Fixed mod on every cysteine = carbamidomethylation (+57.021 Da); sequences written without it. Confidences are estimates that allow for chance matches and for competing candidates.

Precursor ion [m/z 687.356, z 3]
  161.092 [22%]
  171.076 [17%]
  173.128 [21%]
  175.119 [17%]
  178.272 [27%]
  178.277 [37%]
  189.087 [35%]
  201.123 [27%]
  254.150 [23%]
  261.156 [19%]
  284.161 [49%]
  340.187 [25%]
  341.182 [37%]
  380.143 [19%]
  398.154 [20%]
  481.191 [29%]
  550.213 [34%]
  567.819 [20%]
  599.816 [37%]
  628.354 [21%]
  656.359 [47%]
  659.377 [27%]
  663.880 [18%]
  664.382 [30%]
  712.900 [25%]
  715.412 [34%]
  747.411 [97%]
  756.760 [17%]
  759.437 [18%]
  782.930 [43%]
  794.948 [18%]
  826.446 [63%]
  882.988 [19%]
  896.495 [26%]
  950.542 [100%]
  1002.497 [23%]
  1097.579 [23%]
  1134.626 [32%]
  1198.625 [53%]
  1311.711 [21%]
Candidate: TSLSACIITM(+31.99)PTHLIQNK 0.40
Peaks accounted for: 261.156 y2; 950.542 y8; 189.087 b2; 171.076 b2-18; 284.161 b3-18; 161.092 a2

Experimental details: Digest: trypsin. The measurements were made on Orbitrap Fusion Lumos.